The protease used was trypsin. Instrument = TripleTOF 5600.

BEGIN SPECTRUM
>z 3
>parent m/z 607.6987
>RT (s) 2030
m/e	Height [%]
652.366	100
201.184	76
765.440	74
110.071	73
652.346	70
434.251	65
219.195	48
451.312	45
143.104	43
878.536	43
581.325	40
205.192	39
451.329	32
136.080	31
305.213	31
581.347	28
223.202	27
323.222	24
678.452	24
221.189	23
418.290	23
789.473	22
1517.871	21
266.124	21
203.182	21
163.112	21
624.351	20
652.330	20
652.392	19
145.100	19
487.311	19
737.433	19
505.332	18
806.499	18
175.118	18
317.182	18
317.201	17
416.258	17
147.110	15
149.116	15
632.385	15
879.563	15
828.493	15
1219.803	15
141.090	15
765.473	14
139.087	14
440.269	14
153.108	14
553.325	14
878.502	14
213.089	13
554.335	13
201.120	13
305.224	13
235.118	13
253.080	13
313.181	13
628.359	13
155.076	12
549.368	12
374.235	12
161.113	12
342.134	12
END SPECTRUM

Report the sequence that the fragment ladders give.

At charge 3+, a precursor m/z of 607.6987 gives a neutral mass of 1820.074 Da.

Series: y; read from: C-terminus; start: water plus a proton (19.018):
y1 451.312: +432.294 = K(+304.21)
y3 678.452: +227.140 = a gap (could be A + R, or L/I + N, or Q + V, in either order)
y4 806.499: +128.047 = Q
The gap from the last y ion to the whole peptide (MH+) is 1014.58, which corresponds to an unread stretch

We read the b series from the N-terminus, starting from a proton (1.007):
b1 434.251: +433.244 = E with the terminal +304.21
b2 581.325: +147.074 = F
b3 652.366: +71.041 = A
b4 765.440: +113.074 = L/I
b5 878.536: +113.096 = L/I

Given the precursor mass, the b ion at 878.536 and the y ion at 806.499 break bonds that are 137.05 apart: H

What the steps support is [+304.2054]-EFALLHQ[227.140 Da]K[+304.2054]; they leave the rest open. L = Leu or Ile.

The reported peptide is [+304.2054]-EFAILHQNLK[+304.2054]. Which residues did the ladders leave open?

227.140 = NL (calculated 227.127)
The whole peptide comes to 1820.077 Da, against 1820.074 measured.

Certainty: 99%
Identified fragments: {"b3": 652.366, "b4": 765.440, "imm(H)": 110.071, "b1": 434.251, "y1": 451.312, "b5": 878.536, "b2": 581.325, "intact tag": 305.213, "y3": 678.452, "y4-NH3": 789.473, "y4": 806.499, "a2": 553.325}